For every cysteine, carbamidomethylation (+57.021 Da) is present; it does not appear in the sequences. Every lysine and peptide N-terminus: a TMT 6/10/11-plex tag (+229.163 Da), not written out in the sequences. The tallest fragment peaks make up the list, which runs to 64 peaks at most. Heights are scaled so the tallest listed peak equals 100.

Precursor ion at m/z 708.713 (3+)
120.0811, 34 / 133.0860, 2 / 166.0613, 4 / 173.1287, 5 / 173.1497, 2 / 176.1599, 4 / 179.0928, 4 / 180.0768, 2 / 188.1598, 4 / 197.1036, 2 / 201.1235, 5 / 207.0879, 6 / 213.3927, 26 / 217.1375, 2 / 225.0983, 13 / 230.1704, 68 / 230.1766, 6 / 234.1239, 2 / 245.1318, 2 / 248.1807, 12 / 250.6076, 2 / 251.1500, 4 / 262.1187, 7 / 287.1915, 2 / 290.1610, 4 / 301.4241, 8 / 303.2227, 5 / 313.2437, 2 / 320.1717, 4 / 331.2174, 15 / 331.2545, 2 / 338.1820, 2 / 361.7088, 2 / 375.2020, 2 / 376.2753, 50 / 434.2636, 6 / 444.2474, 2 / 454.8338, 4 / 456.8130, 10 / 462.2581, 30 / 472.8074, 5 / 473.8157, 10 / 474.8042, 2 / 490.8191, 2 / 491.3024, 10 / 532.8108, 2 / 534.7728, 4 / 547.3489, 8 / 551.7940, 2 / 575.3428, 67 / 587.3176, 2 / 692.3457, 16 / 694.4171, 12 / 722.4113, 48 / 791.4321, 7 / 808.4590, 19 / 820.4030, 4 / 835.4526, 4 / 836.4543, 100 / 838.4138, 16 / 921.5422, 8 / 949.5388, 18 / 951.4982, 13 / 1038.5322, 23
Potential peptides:
* TMLFNIHSLEW[Dioxidation]DK (90%)
Share of listed intensity explained: 82%
Cleavages seen: 11 of 12
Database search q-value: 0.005
Residues whose order the peaks leave open: E10-W11
Peak identities: 120.08 immonium F; 173.13 internal SL-28; 197.10 internal HS-28; 201.12 internal SL; 207.09 internal HS-18; 217.14 internal ML-28; 225.10 internal HS; 230.17 cleaved tag; 234.12 internal FN-28; 245.13 internal ML; 251.15 internal IH; 262.12 internal FN; 303.22 a1; 320.17 internal IHS-18; 331.22 b1; 338.18 internal IHS; 375.20 internal LFN; 376.28 y1; 434.26 a2; 444.25 b2-18; 462.26 b2; 491.30 y2; 547.35 a3; 575.34 b3; 587.32 b8^2; 692.35 y3-17; 694.42 a4; 722.41 b4; 808.46 a5; 820.40 y4-18; 836.45 b5; 838.41 y4; 921.54 a6; 949.54 b6; 951.50 y5; 1038.53 y6

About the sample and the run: The sample was taken from Mus musculus. Protease for the digest: trypsin. Run on Q Exactive HF, fragmented with HCD.